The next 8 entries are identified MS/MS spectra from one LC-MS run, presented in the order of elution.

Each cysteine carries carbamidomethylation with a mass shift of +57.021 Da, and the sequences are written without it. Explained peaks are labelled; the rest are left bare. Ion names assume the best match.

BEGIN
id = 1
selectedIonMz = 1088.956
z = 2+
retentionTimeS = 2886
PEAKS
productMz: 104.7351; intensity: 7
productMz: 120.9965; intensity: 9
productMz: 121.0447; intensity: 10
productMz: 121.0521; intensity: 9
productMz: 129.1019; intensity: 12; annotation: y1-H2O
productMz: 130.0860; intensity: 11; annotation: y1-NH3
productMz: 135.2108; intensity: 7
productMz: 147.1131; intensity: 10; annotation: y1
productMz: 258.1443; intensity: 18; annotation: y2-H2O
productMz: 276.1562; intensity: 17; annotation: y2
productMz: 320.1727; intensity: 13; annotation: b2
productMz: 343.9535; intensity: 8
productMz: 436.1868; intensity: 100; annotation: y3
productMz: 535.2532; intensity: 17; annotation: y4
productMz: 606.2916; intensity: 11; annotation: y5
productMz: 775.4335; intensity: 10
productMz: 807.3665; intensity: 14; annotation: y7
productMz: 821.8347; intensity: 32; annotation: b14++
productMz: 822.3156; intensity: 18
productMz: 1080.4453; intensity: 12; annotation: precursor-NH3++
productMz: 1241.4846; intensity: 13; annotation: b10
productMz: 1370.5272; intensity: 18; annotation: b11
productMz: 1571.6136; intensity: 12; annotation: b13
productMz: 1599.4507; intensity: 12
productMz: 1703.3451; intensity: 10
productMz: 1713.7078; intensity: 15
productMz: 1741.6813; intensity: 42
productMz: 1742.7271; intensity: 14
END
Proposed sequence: YRNPSNCYGEESNAVCEK
Estimated confidence: probable, 90%
Close rivals: none
Elemental formula: C88H133N27O34S2 | Calculated monoisotopic mass: 2175.8950 Da | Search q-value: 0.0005 | Source protein: Alpha-2-macroglobulin (A2M, Q7SIH1) | Protein's organism: Bos taurus | Observed mass: 2175.897 Da

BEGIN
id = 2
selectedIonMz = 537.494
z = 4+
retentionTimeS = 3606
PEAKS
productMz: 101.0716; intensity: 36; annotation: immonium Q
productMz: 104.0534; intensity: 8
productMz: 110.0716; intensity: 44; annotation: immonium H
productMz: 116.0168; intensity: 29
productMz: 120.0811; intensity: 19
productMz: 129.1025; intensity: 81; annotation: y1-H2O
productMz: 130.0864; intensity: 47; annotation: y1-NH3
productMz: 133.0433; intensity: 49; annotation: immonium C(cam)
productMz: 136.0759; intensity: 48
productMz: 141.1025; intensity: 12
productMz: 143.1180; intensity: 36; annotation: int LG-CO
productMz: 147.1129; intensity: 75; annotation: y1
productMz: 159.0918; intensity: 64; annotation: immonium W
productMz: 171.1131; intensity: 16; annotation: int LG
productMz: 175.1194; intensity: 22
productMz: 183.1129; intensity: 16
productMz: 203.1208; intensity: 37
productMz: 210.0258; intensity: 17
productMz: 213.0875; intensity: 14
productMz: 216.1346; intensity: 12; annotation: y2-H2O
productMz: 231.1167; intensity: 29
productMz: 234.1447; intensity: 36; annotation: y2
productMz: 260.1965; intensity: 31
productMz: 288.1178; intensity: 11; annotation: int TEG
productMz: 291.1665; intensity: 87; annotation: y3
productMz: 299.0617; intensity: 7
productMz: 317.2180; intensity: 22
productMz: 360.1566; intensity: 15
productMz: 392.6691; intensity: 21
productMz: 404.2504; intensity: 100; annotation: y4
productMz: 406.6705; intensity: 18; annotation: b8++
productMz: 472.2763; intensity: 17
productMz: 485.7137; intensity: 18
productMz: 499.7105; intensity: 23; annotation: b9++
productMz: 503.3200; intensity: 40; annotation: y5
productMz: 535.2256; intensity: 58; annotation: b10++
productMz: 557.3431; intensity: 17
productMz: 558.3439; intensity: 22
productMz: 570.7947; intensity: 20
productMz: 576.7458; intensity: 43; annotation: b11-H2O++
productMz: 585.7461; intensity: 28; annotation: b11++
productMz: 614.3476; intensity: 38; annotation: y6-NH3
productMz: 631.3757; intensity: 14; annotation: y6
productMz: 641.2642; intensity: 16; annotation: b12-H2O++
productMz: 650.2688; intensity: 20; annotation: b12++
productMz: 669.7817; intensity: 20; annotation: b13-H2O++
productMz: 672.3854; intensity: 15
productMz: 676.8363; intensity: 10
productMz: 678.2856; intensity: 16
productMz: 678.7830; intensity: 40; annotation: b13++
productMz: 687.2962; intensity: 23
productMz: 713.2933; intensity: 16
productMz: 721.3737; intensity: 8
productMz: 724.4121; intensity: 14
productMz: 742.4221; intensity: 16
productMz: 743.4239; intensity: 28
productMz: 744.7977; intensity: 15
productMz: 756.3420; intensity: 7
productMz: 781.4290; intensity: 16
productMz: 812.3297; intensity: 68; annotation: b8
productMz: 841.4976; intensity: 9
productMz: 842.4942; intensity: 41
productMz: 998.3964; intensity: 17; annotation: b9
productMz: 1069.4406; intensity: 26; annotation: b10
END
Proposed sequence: SDSDRGGHWATEGCQVLGSK
Estimated confidence: confident, 99%
Close rivals: none
Elemental formula: C87H135N29O33S | Calculated monoisotopic mass: 2145.9498 Da | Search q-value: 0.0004 | Source protein: Adhesion G protein-coupled receptor E5 (ADGRE5, P48960) | Protein's organism: Homo sapiens | Observed mass: 2145.947 Da

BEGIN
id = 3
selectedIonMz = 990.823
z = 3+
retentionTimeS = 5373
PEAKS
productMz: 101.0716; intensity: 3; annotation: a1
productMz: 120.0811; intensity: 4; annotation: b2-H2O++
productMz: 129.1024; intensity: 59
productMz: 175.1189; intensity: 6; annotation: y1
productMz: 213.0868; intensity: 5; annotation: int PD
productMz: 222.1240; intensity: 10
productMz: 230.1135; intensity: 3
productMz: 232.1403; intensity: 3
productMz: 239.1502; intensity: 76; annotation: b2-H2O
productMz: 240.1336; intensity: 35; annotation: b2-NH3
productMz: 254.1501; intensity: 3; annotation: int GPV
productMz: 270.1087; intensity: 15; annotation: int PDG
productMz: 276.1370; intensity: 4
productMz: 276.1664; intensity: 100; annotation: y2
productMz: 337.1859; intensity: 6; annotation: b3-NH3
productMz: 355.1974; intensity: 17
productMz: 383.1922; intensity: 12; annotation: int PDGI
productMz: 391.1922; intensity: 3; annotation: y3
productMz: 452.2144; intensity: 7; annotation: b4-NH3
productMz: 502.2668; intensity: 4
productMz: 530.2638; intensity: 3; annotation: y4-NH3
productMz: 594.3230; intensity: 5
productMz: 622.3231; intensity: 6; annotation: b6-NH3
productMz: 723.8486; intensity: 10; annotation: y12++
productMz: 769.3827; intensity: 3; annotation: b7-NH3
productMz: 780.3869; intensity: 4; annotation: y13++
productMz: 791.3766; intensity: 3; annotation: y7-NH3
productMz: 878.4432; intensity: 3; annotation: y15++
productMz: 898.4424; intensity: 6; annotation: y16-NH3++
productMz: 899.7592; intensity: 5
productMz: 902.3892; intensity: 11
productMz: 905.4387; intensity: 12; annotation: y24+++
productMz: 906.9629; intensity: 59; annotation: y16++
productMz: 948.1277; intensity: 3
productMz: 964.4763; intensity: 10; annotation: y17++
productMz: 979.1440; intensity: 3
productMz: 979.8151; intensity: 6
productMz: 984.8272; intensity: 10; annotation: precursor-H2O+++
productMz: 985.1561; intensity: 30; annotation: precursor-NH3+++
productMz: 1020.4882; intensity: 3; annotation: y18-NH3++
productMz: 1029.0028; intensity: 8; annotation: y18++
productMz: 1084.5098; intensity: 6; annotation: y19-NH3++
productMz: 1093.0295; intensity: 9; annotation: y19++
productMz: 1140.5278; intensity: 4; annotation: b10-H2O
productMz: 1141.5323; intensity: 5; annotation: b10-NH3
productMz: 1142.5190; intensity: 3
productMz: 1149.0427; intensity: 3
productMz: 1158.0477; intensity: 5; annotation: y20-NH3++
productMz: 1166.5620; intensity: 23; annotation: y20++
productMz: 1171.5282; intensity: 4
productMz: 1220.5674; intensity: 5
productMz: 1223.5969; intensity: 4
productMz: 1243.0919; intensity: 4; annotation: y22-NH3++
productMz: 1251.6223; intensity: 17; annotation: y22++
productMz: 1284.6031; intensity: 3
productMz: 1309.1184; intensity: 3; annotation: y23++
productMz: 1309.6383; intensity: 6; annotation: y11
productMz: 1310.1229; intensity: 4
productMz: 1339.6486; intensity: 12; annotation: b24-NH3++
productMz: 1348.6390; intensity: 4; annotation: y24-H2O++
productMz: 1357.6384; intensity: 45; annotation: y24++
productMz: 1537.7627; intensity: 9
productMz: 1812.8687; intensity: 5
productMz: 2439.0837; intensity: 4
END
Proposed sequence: QKPDGIFQEDGPVIHQEMIGGFRDTR
Estimated confidence: confident, 99%
Close rivals: none
Elemental formula: C129H200N38O41S | Calculated monoisotopic mass: 2969.4454 Da | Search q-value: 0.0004 | Source protein: Complement C3 (C3, Q2UVX4) | Protein's organism: Bos taurus | Observed mass: 2969.447 Da

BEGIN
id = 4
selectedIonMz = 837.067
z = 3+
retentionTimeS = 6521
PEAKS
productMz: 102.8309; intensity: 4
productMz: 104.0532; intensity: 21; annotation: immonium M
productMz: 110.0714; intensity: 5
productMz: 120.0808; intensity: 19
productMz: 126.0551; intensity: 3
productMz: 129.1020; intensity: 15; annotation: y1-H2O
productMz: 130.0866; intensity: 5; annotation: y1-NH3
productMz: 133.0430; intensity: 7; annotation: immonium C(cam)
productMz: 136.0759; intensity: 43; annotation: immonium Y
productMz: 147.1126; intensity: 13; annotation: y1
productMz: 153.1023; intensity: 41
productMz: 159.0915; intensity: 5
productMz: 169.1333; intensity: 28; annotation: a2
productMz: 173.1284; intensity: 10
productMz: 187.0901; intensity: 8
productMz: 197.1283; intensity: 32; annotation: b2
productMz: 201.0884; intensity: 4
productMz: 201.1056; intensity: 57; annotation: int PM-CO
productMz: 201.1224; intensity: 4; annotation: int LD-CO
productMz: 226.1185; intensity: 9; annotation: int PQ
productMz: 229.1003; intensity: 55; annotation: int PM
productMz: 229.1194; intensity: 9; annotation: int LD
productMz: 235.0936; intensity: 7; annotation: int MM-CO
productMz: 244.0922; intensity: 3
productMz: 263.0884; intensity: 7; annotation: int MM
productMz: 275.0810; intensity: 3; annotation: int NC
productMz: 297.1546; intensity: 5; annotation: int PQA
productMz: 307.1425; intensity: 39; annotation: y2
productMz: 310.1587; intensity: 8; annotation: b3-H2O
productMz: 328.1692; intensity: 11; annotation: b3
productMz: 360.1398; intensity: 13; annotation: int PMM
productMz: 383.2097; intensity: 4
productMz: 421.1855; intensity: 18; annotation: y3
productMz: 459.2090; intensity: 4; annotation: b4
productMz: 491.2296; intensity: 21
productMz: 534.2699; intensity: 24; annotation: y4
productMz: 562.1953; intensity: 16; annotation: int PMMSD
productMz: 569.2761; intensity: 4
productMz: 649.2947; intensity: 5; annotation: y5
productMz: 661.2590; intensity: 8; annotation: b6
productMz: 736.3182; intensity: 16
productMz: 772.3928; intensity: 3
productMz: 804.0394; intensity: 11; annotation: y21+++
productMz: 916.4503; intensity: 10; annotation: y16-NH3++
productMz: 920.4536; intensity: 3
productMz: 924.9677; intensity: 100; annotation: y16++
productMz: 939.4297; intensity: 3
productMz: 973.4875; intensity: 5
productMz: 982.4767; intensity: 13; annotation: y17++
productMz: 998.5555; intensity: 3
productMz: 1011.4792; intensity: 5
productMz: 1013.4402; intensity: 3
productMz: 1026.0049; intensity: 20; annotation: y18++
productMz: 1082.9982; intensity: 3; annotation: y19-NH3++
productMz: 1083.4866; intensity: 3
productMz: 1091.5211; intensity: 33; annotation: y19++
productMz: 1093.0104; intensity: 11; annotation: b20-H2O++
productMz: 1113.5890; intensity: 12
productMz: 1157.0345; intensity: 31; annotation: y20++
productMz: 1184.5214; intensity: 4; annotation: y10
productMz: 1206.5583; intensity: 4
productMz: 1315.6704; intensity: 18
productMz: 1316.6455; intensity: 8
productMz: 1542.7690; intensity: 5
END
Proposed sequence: VPMMSDPQAVLRYGLDSDLNCK
Estimated confidence: confident, 99%
Close rivals: none
Elemental formula: C106H173N29O35S3 | Calculated monoisotopic mass: 2508.1811 Da | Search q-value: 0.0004 | Source protein: Pigment epithelium-derived factor (SERPINF1, Q95121) | Protein's organism: Bos taurus | Observed mass: 2508.179 Da

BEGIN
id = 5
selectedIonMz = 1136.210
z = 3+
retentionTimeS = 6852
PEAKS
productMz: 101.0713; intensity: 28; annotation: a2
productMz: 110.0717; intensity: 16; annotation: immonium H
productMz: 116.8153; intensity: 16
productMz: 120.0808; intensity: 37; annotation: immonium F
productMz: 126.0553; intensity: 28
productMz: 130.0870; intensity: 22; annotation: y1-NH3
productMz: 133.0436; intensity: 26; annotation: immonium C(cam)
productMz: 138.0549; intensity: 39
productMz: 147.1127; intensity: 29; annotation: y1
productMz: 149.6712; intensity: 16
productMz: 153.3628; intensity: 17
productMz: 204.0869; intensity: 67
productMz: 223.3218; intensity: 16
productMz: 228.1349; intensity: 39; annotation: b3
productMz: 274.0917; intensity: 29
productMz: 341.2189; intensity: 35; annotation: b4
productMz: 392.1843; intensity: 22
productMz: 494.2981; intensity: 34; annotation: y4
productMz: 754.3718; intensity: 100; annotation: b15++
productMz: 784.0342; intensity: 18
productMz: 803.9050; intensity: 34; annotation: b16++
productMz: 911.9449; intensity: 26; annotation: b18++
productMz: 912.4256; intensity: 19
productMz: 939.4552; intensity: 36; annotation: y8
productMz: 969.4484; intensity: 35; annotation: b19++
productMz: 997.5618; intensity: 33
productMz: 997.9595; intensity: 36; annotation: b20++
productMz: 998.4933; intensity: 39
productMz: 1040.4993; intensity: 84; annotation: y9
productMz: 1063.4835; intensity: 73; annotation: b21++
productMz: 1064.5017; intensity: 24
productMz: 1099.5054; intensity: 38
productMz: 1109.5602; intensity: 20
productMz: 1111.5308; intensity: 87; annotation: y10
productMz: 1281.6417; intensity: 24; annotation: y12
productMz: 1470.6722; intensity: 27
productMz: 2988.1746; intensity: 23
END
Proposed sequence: AGVLAGHDNRVSCLGVTDDGMAVATGSWDSFLK
Estimated confidence: probable, 90%
Close rivals: none
Elemental formula: C145H228N42O49S2 | Calculated monoisotopic mass: 3405.6082 Da | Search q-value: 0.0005 | Observed mass: 3405.608 Da

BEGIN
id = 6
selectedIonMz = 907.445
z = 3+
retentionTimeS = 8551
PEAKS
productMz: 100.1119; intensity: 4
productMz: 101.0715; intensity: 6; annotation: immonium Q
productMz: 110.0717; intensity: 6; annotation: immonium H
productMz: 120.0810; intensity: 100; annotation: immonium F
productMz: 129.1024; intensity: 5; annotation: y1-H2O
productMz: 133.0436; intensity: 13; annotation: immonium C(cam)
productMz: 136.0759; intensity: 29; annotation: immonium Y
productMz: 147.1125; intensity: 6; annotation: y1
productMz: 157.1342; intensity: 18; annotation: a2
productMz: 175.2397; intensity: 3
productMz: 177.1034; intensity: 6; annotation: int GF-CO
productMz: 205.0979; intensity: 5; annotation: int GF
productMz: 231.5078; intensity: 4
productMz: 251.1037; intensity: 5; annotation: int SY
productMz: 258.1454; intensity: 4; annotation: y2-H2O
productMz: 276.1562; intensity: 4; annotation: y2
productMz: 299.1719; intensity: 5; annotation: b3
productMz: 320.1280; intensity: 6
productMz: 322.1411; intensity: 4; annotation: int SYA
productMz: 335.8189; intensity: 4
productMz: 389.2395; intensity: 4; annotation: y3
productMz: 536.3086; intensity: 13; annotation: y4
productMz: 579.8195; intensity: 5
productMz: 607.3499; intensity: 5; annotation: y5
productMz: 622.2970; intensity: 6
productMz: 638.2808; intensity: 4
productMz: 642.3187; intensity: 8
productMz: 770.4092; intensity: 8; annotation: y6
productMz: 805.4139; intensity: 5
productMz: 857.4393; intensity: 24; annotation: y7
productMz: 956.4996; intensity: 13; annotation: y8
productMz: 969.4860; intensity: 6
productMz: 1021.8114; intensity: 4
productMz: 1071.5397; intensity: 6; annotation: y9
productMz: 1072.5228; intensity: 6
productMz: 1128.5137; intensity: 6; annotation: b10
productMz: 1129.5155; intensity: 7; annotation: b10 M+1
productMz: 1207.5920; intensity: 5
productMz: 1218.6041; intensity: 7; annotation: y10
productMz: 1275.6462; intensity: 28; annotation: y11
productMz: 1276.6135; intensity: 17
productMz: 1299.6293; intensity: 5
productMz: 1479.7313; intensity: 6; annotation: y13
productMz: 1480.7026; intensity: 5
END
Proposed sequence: AINGQHSLFCLGFGFDVSYAFLEK
Estimated confidence: confident, 99%
Close rivals: none
Elemental formula: C127H182N30O35S | Calculated monoisotopic mass: 2719.3105 Da | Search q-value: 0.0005 | Source protein: Inter-alpha-trypsin inhibitor heavy chain H4 (ITIH4, Q3T052) | Protein's organism: Bos taurus | Observed mass: 2719.313 Da

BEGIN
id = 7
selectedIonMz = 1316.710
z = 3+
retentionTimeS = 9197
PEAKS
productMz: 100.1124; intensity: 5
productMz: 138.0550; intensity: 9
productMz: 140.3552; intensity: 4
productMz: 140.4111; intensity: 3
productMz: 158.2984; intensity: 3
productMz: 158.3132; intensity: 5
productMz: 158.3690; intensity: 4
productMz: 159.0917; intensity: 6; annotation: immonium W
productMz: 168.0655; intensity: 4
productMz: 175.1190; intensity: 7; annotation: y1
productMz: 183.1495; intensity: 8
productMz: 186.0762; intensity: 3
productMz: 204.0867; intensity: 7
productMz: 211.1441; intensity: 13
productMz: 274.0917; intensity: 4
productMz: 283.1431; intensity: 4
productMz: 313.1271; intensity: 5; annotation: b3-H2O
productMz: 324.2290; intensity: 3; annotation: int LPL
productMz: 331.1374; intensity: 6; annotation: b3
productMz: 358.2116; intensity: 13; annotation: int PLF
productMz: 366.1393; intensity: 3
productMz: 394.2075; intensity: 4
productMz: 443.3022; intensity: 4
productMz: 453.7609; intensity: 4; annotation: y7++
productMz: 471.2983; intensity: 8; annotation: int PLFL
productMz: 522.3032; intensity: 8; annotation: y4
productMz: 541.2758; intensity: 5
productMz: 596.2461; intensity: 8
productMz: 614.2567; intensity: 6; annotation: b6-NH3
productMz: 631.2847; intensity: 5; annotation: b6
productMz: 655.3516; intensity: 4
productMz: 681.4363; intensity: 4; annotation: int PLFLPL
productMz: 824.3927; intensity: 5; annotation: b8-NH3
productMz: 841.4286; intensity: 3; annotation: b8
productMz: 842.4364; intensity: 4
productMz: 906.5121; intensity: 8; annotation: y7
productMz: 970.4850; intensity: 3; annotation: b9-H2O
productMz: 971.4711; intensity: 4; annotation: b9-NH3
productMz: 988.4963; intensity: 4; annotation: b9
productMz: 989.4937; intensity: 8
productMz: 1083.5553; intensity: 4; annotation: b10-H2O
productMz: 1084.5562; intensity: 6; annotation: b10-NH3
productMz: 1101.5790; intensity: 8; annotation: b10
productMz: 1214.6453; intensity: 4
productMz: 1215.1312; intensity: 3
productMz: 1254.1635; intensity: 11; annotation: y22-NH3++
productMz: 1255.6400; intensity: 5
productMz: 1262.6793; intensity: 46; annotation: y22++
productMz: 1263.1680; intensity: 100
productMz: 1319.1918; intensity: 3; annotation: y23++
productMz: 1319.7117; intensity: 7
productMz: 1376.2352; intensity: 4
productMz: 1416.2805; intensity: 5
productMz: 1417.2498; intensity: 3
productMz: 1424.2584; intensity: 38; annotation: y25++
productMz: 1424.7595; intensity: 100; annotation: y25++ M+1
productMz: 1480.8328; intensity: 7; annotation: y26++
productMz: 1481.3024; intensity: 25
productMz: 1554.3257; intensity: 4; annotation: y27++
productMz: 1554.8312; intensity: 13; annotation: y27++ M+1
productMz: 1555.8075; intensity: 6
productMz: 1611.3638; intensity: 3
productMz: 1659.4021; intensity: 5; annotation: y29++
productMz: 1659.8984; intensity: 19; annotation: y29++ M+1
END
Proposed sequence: WGSVSNPLFLPLIPPQSQGFTAIVLTYDRVESLFR
Estimated confidence: probable, 90%
Close rivals: none
Elemental formula: C186H283N45O50 | Calculated monoisotopic mass: 3947.0985 Da | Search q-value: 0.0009 | Source protein: Exostosin-2 (EXT2, Q93063) | Protein's organism: Homo sapiens | Observed mass: 3947.108 Da

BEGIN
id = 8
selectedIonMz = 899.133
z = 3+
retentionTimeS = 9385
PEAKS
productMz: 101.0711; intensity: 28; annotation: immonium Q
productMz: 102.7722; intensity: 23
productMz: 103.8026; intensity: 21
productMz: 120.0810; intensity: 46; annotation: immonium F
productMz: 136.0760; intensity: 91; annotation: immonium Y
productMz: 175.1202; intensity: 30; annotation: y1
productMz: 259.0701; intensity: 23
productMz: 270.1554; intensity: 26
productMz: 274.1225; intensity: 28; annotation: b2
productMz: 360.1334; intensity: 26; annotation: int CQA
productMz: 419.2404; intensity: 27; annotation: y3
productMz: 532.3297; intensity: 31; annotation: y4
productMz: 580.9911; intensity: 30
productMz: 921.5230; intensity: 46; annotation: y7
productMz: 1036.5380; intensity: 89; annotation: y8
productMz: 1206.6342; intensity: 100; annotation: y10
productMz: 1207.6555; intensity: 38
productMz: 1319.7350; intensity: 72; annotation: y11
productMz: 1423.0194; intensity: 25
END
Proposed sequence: ICQAIEAYDLQALGLDFLELLMR
Estimated confidence: probable, 90%
Close rivals: none
Elemental formula: C121H195N29O36S2 | Calculated monoisotopic mass: 2694.3761 Da | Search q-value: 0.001 | Source protein: Formin-like protein 1 (FMNL1, O95466) | Protein's organism: Homo sapiens | Observed mass: 2694.377 Da

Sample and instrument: Species listed for the study: Homo sapiens and Mus musculus. Recorded for this sample: material: exosomes from cell culture supernatant; extract: sequential ultracentrifugation, tryptic digest. Digestion enzyme: trypsin. Dissociation method: HCD.